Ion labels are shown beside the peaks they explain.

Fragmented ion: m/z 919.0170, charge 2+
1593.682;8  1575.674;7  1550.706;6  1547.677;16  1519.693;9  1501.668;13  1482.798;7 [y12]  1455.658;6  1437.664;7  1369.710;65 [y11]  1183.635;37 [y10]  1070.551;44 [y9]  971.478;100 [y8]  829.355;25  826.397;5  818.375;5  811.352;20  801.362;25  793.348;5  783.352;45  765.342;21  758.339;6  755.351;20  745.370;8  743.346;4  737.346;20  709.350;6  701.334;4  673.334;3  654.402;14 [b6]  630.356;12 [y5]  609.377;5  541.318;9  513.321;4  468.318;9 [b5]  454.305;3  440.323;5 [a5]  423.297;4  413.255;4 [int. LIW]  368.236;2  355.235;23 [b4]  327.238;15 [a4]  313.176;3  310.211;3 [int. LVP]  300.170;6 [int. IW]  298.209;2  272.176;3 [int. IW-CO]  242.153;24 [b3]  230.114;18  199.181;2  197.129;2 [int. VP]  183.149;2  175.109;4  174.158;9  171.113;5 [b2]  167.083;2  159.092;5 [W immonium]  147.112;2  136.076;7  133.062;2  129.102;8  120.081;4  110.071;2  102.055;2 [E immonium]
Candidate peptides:
1) LGALIWLVPEDINEVR: 0.99
Modified residues: none; Chemical formula: C85H137N21O24; Share of listed intensity explained: 50%; Measured neutral mass: 1836.019 Da; Order taken from the database: L1-G2, P9-D11, I12-R16

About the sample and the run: Protease used: trypsin.